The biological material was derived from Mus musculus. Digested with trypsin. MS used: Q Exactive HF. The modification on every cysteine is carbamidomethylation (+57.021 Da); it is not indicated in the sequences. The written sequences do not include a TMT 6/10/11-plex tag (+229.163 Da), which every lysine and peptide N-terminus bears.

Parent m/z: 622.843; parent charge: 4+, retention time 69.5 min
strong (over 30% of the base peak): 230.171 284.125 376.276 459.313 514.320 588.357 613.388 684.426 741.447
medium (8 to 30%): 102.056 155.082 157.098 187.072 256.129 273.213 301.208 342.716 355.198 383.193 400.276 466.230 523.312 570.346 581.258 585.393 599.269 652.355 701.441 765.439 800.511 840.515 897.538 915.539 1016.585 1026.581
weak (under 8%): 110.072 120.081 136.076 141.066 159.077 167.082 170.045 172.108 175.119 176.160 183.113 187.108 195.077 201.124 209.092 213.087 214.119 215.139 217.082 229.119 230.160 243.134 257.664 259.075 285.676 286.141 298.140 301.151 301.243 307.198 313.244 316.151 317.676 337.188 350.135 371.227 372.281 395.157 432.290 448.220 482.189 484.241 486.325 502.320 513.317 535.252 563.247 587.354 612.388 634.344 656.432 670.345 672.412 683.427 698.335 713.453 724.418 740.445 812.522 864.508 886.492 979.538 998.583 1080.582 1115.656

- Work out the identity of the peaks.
  376.276,y_1 +K
523.312,y_2 +M[Oxidation]
652.355,y_3 +E
765.439,y_4 +I
864.508,y_5 +V
979.538,y_6 +D
1080.582,y_7 +T
301.208,b_1 +A
400.276,b_2 +V
514.320,b_3 +N
613.388,b_4 +V
684.426,b_5 +A
741.447,b_6 +G
840.515,b_7 +V
897.538,b_8 +G
1026.581,b_9 +E
459.313,y_2-CH4SO
588.357,y_3-CH4SO
634.344,y_3-H2O
317.676,y_3-H2O++
701.441,y_4-CH4SO
800.511,y_5-CH4SO
915.539,y_6-CH4SO
1016.585,y_7-CH4SO
1115.656,y_8-CH4SO
724.418,b_6-NH3
273.213,a_1
372.281,a_2
486.325,a_3
585.393,a_4
656.432,a_5
713.453,a_6
812.522,a_7
998.583,a_9
155.082,PG internal
157.098,GV internal
159.077,GE-CO internal
183.113,VT-H2O internal
187.072,GE internal
201.124,VT internal
214.119,VN internal
215.139,IE-CO internal
217.082,TD internal
229.119,EV internal
243.134,IE internal
284.125,GEP internal
286.141,VGE internal
298.140,VTD-H2O internal
316.151,VTD internal
383.193,VGEP internal
484.241,PGEVT internal
599.269,PGEVTD internal
102.056,immonium E
230.171,whole tag

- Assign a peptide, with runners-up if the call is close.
  AVNVAGVGEPGEVTDVIEM[Oxidation]K
Certainty: high, 99%

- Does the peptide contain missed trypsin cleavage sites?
  The peptide contains none.

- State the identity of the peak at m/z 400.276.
  The signal at m/z 400.276 corresponds to b_2, namely the first 2 residues (AV), charge 1+.

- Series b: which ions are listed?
  b1, b2, b3, b4, b5, b6, b7, b8 and b9.